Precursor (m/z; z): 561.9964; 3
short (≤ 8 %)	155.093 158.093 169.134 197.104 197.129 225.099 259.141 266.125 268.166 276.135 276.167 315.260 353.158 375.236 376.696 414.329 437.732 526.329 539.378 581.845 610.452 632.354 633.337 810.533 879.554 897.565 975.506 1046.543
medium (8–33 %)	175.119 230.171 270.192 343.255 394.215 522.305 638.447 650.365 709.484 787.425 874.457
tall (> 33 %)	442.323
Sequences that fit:
* (tmt)-LVPVATSHQFVTR (high)
Elemental formula: C74[13C]4H127N20[15N]O20; Monoisotopic mass: 1682.9671 Da
Fragment ions:
m/z 175.119: y1
m/z 276.167: y2
m/z 375.236: y3
m/z 522.305: y4
m/z 650.365: y5
m/z 787.425: y6
m/z 394.215: y6^2+
m/z 874.457: y7
m/z 437.732: y7^2+
m/z 975.506: y8
m/z 1046.543: y9
m/z 343.255: b1
m/z 442.323: b2
m/z 539.378: b3
m/z 638.447: b4
m/z 709.484: b5
m/z 810.533: b6
m/z 897.565: b7
m/z 581.845: b9^2+
m/z 158.093: y1-17
m/z 259.141: y2-17
m/z 632.354: y5-18
m/z 633.337: y5-17
m/z 879.554: b7-18
m/z 315.260: a1
m/z 414.329: a2
m/z 610.452: a4
m/z 169.134: internal VP-28
m/z 197.104: internal SH-28
m/z 197.129: internal VP
m/z 225.099: internal SH
m/z 266.125: internal HQ
m/z 268.166: internal PVA
m/z 276.135: internal QF
m/z 353.158: internal SHQ
m/z 230.171: cleaved tag

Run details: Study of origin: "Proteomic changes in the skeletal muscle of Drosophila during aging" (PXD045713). Sample origin: Drosophila melanogaster. Experimental condition: run type: fraction series; strain: w1118; material: thorax (skeletal muscle), male; mixed conditions: age 1 week and 8 weeks; fraction: 9. Enzyme: trypsin. The instrument was Orbitrap Fusion, and the fragmentation method was HCD.